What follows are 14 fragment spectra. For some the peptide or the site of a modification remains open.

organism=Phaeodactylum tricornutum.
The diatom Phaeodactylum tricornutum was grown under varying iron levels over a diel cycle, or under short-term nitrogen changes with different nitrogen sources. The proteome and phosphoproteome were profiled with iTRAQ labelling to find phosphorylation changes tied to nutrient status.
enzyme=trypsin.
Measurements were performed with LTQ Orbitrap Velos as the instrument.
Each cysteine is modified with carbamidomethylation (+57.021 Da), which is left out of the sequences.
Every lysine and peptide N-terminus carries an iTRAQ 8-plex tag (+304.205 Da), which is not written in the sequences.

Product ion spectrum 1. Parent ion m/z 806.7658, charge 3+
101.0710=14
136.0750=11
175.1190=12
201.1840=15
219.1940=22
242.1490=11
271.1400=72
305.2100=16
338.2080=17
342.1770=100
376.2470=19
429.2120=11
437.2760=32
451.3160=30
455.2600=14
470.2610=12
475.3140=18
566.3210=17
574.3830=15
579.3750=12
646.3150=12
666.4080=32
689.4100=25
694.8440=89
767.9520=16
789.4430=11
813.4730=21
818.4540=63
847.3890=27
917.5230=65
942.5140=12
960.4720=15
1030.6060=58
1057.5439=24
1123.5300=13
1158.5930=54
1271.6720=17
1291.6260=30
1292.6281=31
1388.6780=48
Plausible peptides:
  AVVDEVLPPAYLSEQ(deam)NNVR - tentative
  AVVDEVLPPAYLSEQN(deam)NVR - speculative
  AVVDEVLPPAYLSEQNN(deam)VR - speculative
Localization is not certain.
Interpreted peaks (top candidate): 694.8440 is y12++; 917.5230 is b6; 818.4540 is b5; 1030.6060 is b7; 1388.6780 is y12; 1292.6281 is y11 isotope; 1291.6260 is y11; 847.3890 is y7; 689.4100 is b4; 376.2470 is b1; 475.3140 is b2; 305.2100 is tag ion; 574.3830 is b3; 960.4720 is y8; 1123.5300 is y9; 175.1190 is y1; 646.3150 is y11++; 429.2120 is int PPAY; 136.0750 is immonium Y

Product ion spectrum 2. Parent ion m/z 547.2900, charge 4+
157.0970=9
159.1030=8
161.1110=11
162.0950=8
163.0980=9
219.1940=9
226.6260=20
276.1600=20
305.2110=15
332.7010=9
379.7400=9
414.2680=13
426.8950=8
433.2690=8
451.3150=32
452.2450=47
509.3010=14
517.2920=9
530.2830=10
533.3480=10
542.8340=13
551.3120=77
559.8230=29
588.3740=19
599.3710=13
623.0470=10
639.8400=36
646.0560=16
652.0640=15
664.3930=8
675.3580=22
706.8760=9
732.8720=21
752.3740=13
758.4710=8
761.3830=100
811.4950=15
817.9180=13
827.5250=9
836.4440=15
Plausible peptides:
  M(ox)VLGDACTSQTIHK as its M+1 isotope - firm
Interpreted peaks: 761.3830 is y11++; 551.3120 is b2; 452.2450 is b1; 639.8400 is y8++; 451.3150 is y1; 559.8230 is y7++; 675.3580 is y9++; 732.8720 is y10++; 588.3740 is y2; 305.2110 is tag ion; 836.4440 is b5; 509.3010 is y6++; 817.9180 is y12++; 752.3740 is y11-H2O++; 664.3930 is b3; 426.8950 is y8+++

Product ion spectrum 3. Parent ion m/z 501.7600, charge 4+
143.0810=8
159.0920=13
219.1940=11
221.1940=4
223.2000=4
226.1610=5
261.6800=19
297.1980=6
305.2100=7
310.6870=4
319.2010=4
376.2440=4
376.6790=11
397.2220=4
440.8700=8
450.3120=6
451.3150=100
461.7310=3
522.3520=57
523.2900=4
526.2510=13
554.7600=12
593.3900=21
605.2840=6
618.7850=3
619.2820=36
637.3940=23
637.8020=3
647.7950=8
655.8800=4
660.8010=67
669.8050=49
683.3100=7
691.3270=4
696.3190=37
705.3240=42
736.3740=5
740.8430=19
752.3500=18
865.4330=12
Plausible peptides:
  M(ox)FHWEGETAAAK as its M+2 isotope - good
Interpreted peaks: 451.3150 is y1; 660.8010 is b8-H2O++; 522.3520 is y2; 669.8050 is b8++; 705.3240 is b9++; 696.3190 is b9-H2O++; 619.2820 is b7++; 593.3900 is y3; 261.6800 is y2++; 740.8430 is b10++; 159.0920 is immonium W; 526.2510 is b5++; 554.7600 is b6++; 143.0810 is int AA; 305.2100 is tag ion; 297.1980 is y3++; 226.1610 is y1++; 736.3740 is b3; 461.7310 is b4++

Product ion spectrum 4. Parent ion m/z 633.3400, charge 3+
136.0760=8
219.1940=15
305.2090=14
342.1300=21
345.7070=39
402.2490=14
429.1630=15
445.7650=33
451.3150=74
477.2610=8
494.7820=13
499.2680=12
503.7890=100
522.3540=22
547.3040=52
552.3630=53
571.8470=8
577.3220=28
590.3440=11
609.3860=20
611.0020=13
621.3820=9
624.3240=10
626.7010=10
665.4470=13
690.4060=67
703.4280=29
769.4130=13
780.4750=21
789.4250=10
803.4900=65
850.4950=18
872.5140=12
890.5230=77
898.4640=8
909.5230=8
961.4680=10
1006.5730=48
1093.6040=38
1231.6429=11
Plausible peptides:
  DGLLFM(ox)ECSAK as its M+3 isotope - firm
Interpreted peaks: 451.3150 is y1; 703.4280 is b4; 522.3540 is y2; 609.3860 is y3; 850.4950 is b5; 769.4130 is y4; 611.0020 is p-CH4SO+++; 590.3440 is b3; 898.4640 is y5; 477.2610 is b2

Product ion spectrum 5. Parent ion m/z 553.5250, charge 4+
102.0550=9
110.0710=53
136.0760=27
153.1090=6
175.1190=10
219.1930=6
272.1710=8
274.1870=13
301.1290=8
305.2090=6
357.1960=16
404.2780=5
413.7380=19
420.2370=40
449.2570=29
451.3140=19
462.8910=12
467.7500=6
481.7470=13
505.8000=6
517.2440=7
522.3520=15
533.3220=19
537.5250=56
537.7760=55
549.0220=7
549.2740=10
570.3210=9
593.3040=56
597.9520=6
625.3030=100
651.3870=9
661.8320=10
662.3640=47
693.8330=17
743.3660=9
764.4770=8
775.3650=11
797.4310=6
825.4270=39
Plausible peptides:
  DLEYHPLRDEM(ox)W(diox)VR - fair
Interpreted peaks: 625.3030 is y9++; 537.5250 is p-CH4SO++++; 593.3040 is y9-CH4SO++; 537.7760 is p-CH4SO++++ isotope; 110.0710 is immonium H; 662.3640 is b3; 420.2370 is b1; 825.4270 is b4; 136.0760 is immonium Y; 533.3220 is b2; 693.8330 is y10++; 274.1870 is y2; 481.7470 is b5++; 462.8910 is y10+++; 775.3650 is y11++; 661.8320 is y10-CH4SO++; 175.1190 is y1; 549.2740 is p-NH3++++; 743.3660 is y11-CH4SO++; 102.0550 is immonium E; 301.1290 is int YH; 517.2440 is y11+++; 549.0220 is p-H2O++++; 797.4310 is a4; 597.9520 is y13+++

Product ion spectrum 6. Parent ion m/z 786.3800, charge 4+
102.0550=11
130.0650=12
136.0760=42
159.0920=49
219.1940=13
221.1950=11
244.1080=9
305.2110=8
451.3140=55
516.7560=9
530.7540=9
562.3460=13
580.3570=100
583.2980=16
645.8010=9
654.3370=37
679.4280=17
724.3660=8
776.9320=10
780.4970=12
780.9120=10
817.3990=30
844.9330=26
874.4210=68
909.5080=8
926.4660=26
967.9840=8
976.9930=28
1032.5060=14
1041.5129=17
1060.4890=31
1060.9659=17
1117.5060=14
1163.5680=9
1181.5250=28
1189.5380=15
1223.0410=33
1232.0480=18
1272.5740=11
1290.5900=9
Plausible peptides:
  YDAYGWETYEIDGHDLETVEK as its M+1 isotope - firm
Interpreted peaks: 580.3570 is y2; 874.4210 is b5; 451.3140 is y1; 159.0920 is immonium W; 136.0760 is immonium Y; 654.3370 is b3; 1223.0410 is b18-H2O++; 1060.4890 is b6; 817.3990 is b4; 976.9930 is y14++; 1181.5250 is b17++; 926.4660 is y13++; 844.9330 is y12++; 1232.0480 is b18++; 1041.5129 is y15++; 679.4280 is y3; 583.2980 is b2; 1189.5380 is b7; 1032.5060 is y15-H2O++; 562.3460 is y2-H2O; 102.0550 is immonium E; 1272.5740 is b8-H2O; 1290.5900 is b8; 244.1080 is int GW; 909.5080 is y5; 967.9840 is y14-H2O++; 305.2110 is tag ion

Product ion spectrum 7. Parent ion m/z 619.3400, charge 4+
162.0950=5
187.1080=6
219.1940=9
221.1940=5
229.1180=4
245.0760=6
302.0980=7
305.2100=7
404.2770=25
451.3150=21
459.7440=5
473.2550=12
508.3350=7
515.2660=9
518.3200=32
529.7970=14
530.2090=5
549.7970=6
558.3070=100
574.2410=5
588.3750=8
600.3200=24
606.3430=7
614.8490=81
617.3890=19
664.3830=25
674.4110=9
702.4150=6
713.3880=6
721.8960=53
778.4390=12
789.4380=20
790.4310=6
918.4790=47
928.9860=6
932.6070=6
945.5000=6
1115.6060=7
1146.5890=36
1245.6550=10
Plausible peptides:
  VNVGDELDVIGLDQNHK as its M+1 isotope - firm
Interpreted peaks: 558.3070 is y7++; 614.8490 is y8++; 721.8960 is y10++; 918.4790 is b6; 1146.5890 is b8; 518.3200 is b2; 404.2770 is b1; 664.3830 is y9++; 451.3150 is y1; 789.4380 is b5; 617.3890 is b3; 529.7970 is y6++; 778.4390 is y11++; 473.2550 is y5++; 1245.6550 is b9; 674.4110 is b4; 588.3750 is y2; 305.2100 is tag ion; 1115.6060 is y7; 302.0980 is int GDE; 702.4150 is y3; 928.9860 is y14++; 945.5000 is y5; 549.7970 is y7-NH3++; 245.0760 is int DE; 713.3880 is y10-NH3++; 229.1180 is int LD

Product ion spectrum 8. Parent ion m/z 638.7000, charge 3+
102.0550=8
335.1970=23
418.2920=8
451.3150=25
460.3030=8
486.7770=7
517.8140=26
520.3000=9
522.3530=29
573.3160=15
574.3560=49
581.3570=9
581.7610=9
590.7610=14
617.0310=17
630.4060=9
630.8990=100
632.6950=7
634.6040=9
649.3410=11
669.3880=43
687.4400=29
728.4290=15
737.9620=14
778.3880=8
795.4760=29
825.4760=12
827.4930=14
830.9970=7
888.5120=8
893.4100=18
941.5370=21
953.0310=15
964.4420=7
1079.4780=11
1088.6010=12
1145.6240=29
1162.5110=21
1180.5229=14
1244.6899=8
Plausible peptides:
  IYFVGGFGVM(ox)AK as its M+1 isotope - firm
Interpreted peaks: 669.3880 is y3; 1145.6240 is b8; 522.3530 is y2; 451.3150 is y1; 335.1970 is y3++; 941.5370 is b6; 617.0310 is p-CH4SO+++; 728.4290 is b3; 827.4930 is b4; 1088.6010 is b7; 825.4760 is y5; 581.3570 is b2; 418.2920 is b1; 1244.6899 is b9; 486.7770 is y6++

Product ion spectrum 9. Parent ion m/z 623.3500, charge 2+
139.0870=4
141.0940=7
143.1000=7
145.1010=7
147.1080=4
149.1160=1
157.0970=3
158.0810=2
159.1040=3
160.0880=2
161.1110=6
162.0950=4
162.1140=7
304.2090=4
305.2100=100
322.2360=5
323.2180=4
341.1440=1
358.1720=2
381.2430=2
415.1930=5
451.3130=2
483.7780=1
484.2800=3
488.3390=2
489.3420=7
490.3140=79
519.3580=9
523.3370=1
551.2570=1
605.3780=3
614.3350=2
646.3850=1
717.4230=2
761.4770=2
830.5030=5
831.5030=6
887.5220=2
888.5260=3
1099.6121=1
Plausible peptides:
  NGAVAIGPNQ as its M+1 isotope - fair
Interpreted peaks: 305.2100 is tag ion; 831.5030 is b6 isotope; 415.1930 is y4; 830.5030 is b6; 888.5260 is b7 isotope; 358.1720 is y3; 614.3350 is p-NH3++; 887.5220 is b7; 717.4230 is b5; 646.3850 is b4; 341.1440 is y3-NH3

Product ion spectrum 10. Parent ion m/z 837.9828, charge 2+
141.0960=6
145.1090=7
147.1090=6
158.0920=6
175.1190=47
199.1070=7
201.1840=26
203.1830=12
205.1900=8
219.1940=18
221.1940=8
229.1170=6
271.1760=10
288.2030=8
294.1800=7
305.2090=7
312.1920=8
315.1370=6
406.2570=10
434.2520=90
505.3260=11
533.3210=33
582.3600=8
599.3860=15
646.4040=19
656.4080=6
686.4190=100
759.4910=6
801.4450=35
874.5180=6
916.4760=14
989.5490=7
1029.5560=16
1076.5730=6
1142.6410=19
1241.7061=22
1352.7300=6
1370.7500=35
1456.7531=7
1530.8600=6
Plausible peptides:
  EVLLDDSPTILR - firm
Interpreted peaks: 686.4190 is y6; 434.2520 is b1; 175.1190 is y1; 801.4450 is y7; 533.3210 is b2; 1241.7061 is y11; 646.4040 is b3; 1142.6410 is y10; 1029.5560 is y9; 599.3860 is y5; 916.4760 is y8; 505.3260 is a2; 406.2570 is a1; 271.1760 is y2-NH3; 288.2030 is y2; 312.1920 is int PTI; 582.3600 is y5-NH3; 989.5490 is b6; 199.1070 is int PT; 294.1800 is int PTI-H2O; 229.1170 is int LD; 1076.5730 is b7; 158.0920 is y1-NH3; 759.4910 is b4; 874.5180 is b5

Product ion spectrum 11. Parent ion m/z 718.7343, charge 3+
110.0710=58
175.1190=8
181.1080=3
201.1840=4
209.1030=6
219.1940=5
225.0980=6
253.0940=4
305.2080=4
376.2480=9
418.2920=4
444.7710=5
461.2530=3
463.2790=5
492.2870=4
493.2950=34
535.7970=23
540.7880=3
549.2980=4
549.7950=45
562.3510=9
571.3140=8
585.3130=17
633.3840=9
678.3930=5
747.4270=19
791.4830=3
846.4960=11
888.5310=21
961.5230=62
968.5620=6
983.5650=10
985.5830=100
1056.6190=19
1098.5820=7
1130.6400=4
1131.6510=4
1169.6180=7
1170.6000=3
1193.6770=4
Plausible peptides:
  ASVANVDHAPPLSIW(kyn)LR - good
Interpreted peaks: 985.5830 is y8; 961.5230 is b7; 110.0710 is immonium H; 549.7950 is b8++; 493.2950 is y8++; 888.5310 is y7; 747.4270 is b5; 1056.6190 is y9; 585.3130 is b9++; 846.4960 is b6; 633.3840 is b4; 562.3510 is b3; 376.2480 is b1; 175.1190 is y1; 1098.5820 is b8; 1169.6180 is b9; 225.0980 is int DH-CO; 968.5620 is y8-NH3; 209.1030 is int HA; 444.7710 is y7++; 463.2790 is b2; 678.3930 is y5; 253.0940 is int DH; 1193.6770 is y10; 540.7880 is b8-H2O++; 791.4830 is y6; 461.2530 is y3-NH3; 181.1080 is int HA-CO

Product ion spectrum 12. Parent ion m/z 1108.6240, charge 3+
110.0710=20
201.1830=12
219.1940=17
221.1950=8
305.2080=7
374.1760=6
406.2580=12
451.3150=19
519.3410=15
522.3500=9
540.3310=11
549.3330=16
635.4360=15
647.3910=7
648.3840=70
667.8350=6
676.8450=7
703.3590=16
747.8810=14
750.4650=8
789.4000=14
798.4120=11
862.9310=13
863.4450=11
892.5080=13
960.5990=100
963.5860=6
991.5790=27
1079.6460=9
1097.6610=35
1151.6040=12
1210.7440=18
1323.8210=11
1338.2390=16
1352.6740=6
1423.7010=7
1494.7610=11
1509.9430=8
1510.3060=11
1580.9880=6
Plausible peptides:
  TLEPFVCGGSAATFASVIIHPIDLAK as its M+1 isotope - firm
Interpreted peaks: 960.5990 is y6; 648.3840 is b3; 1097.6610 is y7; 991.5790 is b6; 110.0710 is immonium H; 451.3150 is y1; 1210.7440 is y8; 549.3330 is y7++; 1338.2390 is y23++; 519.3410 is b2; 635.4360 is y3; 892.5080 is b5; 406.2580 is b1; 1151.6040 is b7; 1494.7610 is b12; 1323.8210 is y9; 540.3310 is y7-H2O++; 1079.6460 is y7-H2O; 522.3500 is y2; 750.4650 is y4; 1509.9430 is y11; 1423.7010 is b11; 1580.9880 is y12; 1352.6740 is b10

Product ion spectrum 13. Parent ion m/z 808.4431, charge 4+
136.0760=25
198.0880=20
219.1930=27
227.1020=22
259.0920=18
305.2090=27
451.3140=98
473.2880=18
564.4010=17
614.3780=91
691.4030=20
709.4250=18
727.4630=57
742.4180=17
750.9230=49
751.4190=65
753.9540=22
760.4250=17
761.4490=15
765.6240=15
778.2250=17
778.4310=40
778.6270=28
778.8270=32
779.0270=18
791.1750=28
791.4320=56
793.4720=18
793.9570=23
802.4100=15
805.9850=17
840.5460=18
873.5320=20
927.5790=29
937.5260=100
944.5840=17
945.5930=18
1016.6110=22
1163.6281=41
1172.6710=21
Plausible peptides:
  FLGSVEPEISSTTVSSTFQSILYK as its M+2 isotope - good
Interpreted peaks: 937.5260 is b6; 451.3140 is y1; 614.3780 is y2; 727.4630 is y3; 1163.6281 is b8; 927.5790 is y5; 305.2090 is tag ion; 136.0760 is immonium Y; 227.1020 is int EP; 691.4030 is b4-H2O; 840.5460 is y4

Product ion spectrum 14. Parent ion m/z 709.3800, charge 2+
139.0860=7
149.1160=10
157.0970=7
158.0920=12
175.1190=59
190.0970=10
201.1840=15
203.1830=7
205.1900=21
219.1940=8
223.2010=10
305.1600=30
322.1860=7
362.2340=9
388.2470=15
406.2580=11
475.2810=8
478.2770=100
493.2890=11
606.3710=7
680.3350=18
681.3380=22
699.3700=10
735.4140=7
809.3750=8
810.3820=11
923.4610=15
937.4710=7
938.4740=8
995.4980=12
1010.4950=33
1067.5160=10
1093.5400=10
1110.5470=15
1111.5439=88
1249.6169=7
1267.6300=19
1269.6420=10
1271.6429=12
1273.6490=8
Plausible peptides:
  TSLESDGVFR as its M+3 isotope - firm
Interpreted peaks: 478.2770 is y4; 175.1190 is y1; 305.1600 is y2-NH3; 681.3380 is y6 isotope; 680.3350 is y6; 158.0920 is y1-NH3; 493.2890 is b2; 810.3820 is y7 isotope; 406.2580 is b1; 699.3700 is p-NH3++; 809.3750 is y7; 938.4740 is b6 isotope; 475.2810 is b2-H2O; 606.3710 is b3; 735.4140 is b4; 937.4710 is b6; 322.1860 is y2; 157.0970 is int GV